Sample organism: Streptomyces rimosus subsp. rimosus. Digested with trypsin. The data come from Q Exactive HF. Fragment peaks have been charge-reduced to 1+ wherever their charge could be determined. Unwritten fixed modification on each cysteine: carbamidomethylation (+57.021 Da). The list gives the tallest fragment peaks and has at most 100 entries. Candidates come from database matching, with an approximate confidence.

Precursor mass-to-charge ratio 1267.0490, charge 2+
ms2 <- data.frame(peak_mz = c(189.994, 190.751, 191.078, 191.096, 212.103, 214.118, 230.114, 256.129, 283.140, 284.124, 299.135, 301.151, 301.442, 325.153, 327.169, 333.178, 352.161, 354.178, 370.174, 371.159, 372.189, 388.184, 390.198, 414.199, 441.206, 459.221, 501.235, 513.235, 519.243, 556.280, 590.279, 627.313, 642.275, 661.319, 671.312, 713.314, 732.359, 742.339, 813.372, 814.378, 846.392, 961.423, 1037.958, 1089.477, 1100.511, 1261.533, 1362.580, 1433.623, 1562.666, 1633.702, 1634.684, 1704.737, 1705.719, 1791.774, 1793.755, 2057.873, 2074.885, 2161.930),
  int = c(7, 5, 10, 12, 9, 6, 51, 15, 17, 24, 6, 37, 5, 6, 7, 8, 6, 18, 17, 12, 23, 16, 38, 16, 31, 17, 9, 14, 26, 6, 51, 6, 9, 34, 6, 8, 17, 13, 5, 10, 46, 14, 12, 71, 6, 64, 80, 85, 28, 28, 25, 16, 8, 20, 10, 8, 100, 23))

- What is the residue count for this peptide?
  It has 29 residues.

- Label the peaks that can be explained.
  b3-H2O at 212.103 | internal AAA at 214.118 | b3 at 230.114 | internal ASP at 256.129 | b4-H2O at 283.140 | internal PAD at 284.124 | b4 at 301.151 | internal AASP at 327.169 | y3 at 333.178 | b5-H2O at 354.178 | internal SPAD at 371.159 | b5 at 372.189 | y4 at 390.198 | b6-H2O at 441.206 | b6 at 459.221 | y5-H2O at 501.235 | internal PADSAA at 513.235 | y5 at 519.243 | b7 at 556.280 | y6 at 590.279 | b8 at 627.313 | y7 at 661.319 | y8 at 732.359 | b9 at 742.339 | y9 at 846.392 | y10 at 961.423 | y23²⁺ at 1037.958 | y12 at 1089.477 | y14 at 1261.533 | y15 at 1362.580 | y16 at 1433.623 | y17 at 1562.666 | y18 at 1633.702 | y19 at 1704.737 | y20 at 1791.774 | y23-NH3 at 2057.873 | y23 at 2074.885 | y24 at 2161.930

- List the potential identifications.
  - SAAAASPADSAAEATGDGADNAAAEGADK (prob. 99%)

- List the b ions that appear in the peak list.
  b3, b4, b5, b6, b7, b8 and b9.